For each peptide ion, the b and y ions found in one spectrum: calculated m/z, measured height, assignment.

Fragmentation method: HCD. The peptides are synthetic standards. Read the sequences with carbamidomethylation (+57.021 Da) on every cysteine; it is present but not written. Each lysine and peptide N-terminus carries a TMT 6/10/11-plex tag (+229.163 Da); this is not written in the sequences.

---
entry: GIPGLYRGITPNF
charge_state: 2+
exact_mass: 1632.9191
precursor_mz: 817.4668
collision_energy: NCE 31
peaks:
  - [1257.752, 5, "b10"]
  - [1234.658, 48, "y11"]
  - [1156.704, 2, "b9"]
  - [1137.605, 2, "y10"]
  - [986.598, 1, "b7"]
  - [967.500, 2, "y8"]
  - [830.497, 3, "b6"]
  - [804.436, 1, "y7"]
  - [734.927, 18, "b12^2+"]
  - [677.906, 1, "b11^2+"]
  - [667.434, 4, "b5"]
  - [629.379, 15, "b10^2+"]
  - [617.833, 2, "y11^2+"]
  - [578.856, 5, "b9^2+"]
  - [554.350, 2, "b4"]
  - [522.314, 2, "b8^2+"]
  - [497.328, 1, "b3"]
  - [493.803, 8, "b7^2+"]
  - [478.230, 8, "y4"]
  - [400.276, 100, "b2"]
  - [377.182, 31, "y3"]
  - [287.192, 27, "b1"]
  - [280.129, 4, "y2"]

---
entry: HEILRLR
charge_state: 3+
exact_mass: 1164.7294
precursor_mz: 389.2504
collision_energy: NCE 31
peaks:
  - [799.515, 9, "y6"]
  - [722.440, 7, "b4"]
  - [670.472, 6, "y5"]
  - [609.356, 20, "b3"]
  - [557.388, 9, "y4"]
  - [496.272, 100, "b2"]
  - [444.304, 5, "y3"]
  - [439.774, 39, "b5^2+"]
  - [400.261, 11, "y6^2+"]
  - [367.229, 64, "b1"]
  - [361.724, 2, "b4^2+"]
  - [335.740, 79, "y5^2+"]
  - [305.182, 11, "b3^2+"]
  - [288.203, 23, "y2"]
  - [279.198, 6, "y4^2+"]
  - [248.639, 28, "b2^2+"]
  - [222.656, 2, "y3^2+"]
  - [184.118, 18, "b1^2+"]
  - [175.119, 66, "y1"]

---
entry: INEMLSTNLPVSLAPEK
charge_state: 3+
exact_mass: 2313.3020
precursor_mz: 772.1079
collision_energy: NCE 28
peaks:
  - [1441.792, 1, "b11"]
  - [1245.671, 38, "b9"]
  - [1132.587, 13, "b8"]
  - [1069.646, 16, "y8"]
  - [1018.544, 3, "b7"]
  - [972.593, 2, "y7"]
  - [917.496, 4, "b6"]
  - [873.524, 9, "y6"]
  - [830.464, 12, "b5"]
  - [786.492, 5, "y5"]
  - [717.380, 6, "b4"]
  - [673.408, 29, "y4"]
  - [602.371, 100, "y3"]
  - [586.340, 2, "b3"]
  - [535.326, 8, "y8^2+"]
  - [505.318, 2, "y2"]
  - [376.276, 7, "y1"]
  - [337.208, 3, "y4^2+"]
  - [301.689, 11, "y3^2+"]

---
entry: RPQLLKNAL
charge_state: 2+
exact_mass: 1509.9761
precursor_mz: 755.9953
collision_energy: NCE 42
peaks:
  - [1125.719, 41, "y8"]
  - [1028.667, 3, "y7"]
  - [900.608, 11, "y6"]
  - [837.551, 12, "b5"]
  - [787.524, 17, "y5"]
  - [724.467, 6, "b4"]
  - [674.440, 33, "y4"]
  - [654.929, 26, "b7^2+"]
  - [611.383, 11, "b3"]
  - [597.908, 12, "b6^2+"]
  - [563.363, 2, "y8^2+"]
  - [483.324, 3, "b2"]
  - [386.271, 100, "b1"]

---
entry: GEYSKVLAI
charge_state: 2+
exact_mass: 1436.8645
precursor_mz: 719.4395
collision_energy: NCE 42
peaks:
  - [1122.656, 3, "b6"]
  - [1022.645, 4, "y7"]
  - [859.581, 6, "y6"]
  - [772.549, 5, "y5"]
  - [666.330, 30, "b4"]
  - [653.892, 14, "b8^2+"]
  - [618.374, 45, "b7^2+"]
  - [579.298, 30, "b3"]
  - [561.832, 81, "b6^2+"]
  - [512.297, 100, "b5^2+"]
  - [416.234, 69, "b2"]
  - [287.192, 23, "b1"]
  - [203.139, 5, "y2"]
  - [132.102, 3, "y1"]

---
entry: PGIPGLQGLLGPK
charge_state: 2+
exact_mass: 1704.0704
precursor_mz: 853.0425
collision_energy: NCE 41
peaks:
  - [1232.756, 1, "b11"]
  - [1208.756, 11, "y10"]
  - [1175.735, 2, "b10"]
  - [1111.704, 2, "y9"]
  - [1062.651, 5, "b9"]
  - [1054.682, 2, "y8"]
  - [949.567, 6, "b8"]
  - [941.598, 3, "y7"]
  - [892.545, 4, "b7"]
  - [813.540, 8, "y6"]
  - [764.487, 4, "b6"]
  - [756.518, 3, "y5"]
  - [651.403, 11, "b5"]
  - [643.434, 19, "y4"]
  - [530.350, 47, "y3"]
  - [497.328, 60, "b3"]
  - [473.328, 39, "y2"]
  - [384.244, 100, "b2"]
  - [376.276, 16, "y1"]
  - [327.223, 1, "b1"]

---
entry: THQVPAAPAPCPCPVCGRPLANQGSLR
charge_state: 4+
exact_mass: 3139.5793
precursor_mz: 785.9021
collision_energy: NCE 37
peaks:
  - [1223.599, 13, "y23^2+"]
  - [1175.072, 5, "y22^2+"]
  - [1139.554, 6, "y21^2+"]
  - [1104.035, 38, "y20^2+"]
  - [1102.621, 8, "b9"]
  - [1055.509, 16, "y19^2+"]
  - [1019.990, 77, "y18^2+"]
  - [989.496, 3, "b26^3+"]
  - [971.464, 16, "y17^2+"]
  - [955.532, 17, "y9"]
  - [934.531, 21, "b7"]
  - [891.449, 100, "y16^2+"]
  - [863.494, 12, "b6"]
  - [842.922, 9, "y15^2+"]
  - [792.457, 3, "b5"]
  - [762.907, 39, "y14^2+"]
  - [745.395, 3, "y7"]
  - [714.380, 4, "y13^2+"]
  - [695.404, 74, "b4"]
  - [680.329, 4, "y18^3+"]
  - [674.358, 4, "y6"]
  - [664.846, 3, "y12^2+"]
  - [647.978, 4, "y17^3+"]
  - [596.335, 60, "b3"]
  - [594.635, 3, "y16^3+"]
  - [584.831, 4, "y11^2+"]
  - [516.295, 2, "b8^2+"]
  - [508.940, 2, "y14^3+"]
  - [468.277, 36, "b2"]
  - [467.769, 16, "b7^2+"]
  - [432.257, 21, "y4"]
  - [396.732, 11, "b5^2+"]
  - [348.206, 40, "b4^2+"]
  - [331.218, 8, "b1"]
  - [298.671, 52, "b3^2+"]
  - [175.119, 24, "y1"]

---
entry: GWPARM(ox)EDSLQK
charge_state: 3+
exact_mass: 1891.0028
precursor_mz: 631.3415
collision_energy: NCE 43
peaks:
  - [1516.742, 5, "b11"]
  - [948.520, 5, "y6"]
  - [819.477, 11, "y5"]
  - [704.450, 39, "y4"]
  - [641.361, 28, "b4"]
  - [617.418, 16, "y3"]
  - [594.787, 2, "b8^2+"]
  - [570.324, 6, "b3"]
  - [537.274, 2, "b7^2+"]
  - [504.334, 44, "y2"]
  - [473.271, 100, "b2"]
  - [399.235, 18, "b5^2+"]
  - [376.276, 74, "y1"]
  - [287.192, 62, "b1"]

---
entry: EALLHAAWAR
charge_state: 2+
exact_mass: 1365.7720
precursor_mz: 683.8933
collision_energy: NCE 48
peaks:
  - [1008.574, 4, "y9"]
  - [937.537, 2, "y8"]
  - [864.514, 3, "b6"]
  - [824.453, 3, "y7"]
  - [793.477, 7, "b5"]
  - [711.369, 8, "y6"]
  - [656.418, 94, "b4"]
  - [574.310, 10, "y5"]
  - [543.334, 100, "b3"]
  - [503.272, 9, "y4"]
  - [468.279, 2, "b7^2+"]
  - [432.761, 9, "b6^2+"]
  - [432.235, 6, "y3"]
  - [430.250, 76, "b2"]
  - [397.242, 32, "b5^2+"]
  - [359.213, 61, "b1"]
  - [246.156, 11, "y2"]
  - [175.119, 53, "y1"]

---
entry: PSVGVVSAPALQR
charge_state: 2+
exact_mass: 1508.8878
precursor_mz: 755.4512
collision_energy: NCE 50
peaks:
  - [997.579, 4, "y10"]
  - [926.551, 3, "b8"]
  - [855.514, 18, "b7"]
  - [841.489, 4, "y8"]
  - [768.482, 21, "b6"]
  - [742.421, 5, "y7"]
  - [669.413, 65, "b5"]
  - [655.389, 7, "y6"]
  - [584.352, 20, "y5"]
  - [570.345, 100, "b4"]
  - [513.323, 29, "b3"]
  - [487.299, 7, "y4"]
  - [416.262, 5, "y3"]
  - [414.255, 57, "b2"]
  - [303.178, 13, "y2"]
  - [175.119, 76, "y1"]

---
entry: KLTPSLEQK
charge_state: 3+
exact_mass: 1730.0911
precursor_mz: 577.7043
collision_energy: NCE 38
peaks:
  - [1031.593, 6, "y7"]
  - [930.546, 54, "y6"]
  - [833.493, 14, "y5"]
  - [801.560, 14, "b3"]
  - [746.461, 12, "y4"]
  - [678.419, 10, "b8^2+"]
  - [633.377, 28, "y3"]
  - [614.389, 23, "b7^2+"]
  - [587.428, 10, "b1"]
  - [549.868, 18, "b6^2+"]
  - [504.334, 32, "y2"]
  - [493.326, 40, "b5^2+"]
  - [465.777, 10, "y6^2+"]
  - [401.284, 100, "b3^2+"]
  - [376.276, 51, "y1"]
  - [350.760, 25, "b2^2+"]
  - [294.218, 16, "b1^2+"]

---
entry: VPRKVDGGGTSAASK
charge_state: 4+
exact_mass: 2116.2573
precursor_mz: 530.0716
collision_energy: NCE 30
peaks:
  - [964.526, 10, "y9"]
  - [827.986, 7, "b13^2+"]
  - [793.462, 4, "y6"]
  - [792.467, 20, "b12^2+"]
  - [756.949, 20, "b11^2+"]
  - [713.433, 8, "b10^2+"]
  - [692.414, 3, "y5"]
  - [605.382, 12, "y4"]
  - [581.337, 13, "b14^3+"]
  - [577.377, 4, "b6^2+"]
  - [552.326, 83, "b13^3+"]
  - [534.345, 57, "y3"]
  - [528.647, 100, "b12^3+"]
  - [504.968, 38, "b11^3+"]
  - [475.957, 8, "b10^3+"]
  - [463.308, 71, "y2"]
  - [385.253, 52, "b6^3+"]
  - [376.276, 23, "y1"]
  - [329.239, 2, "b1"]
  - [267.676, 5, "y3^2+"]
  - [232.158, 7, "y2^2+"]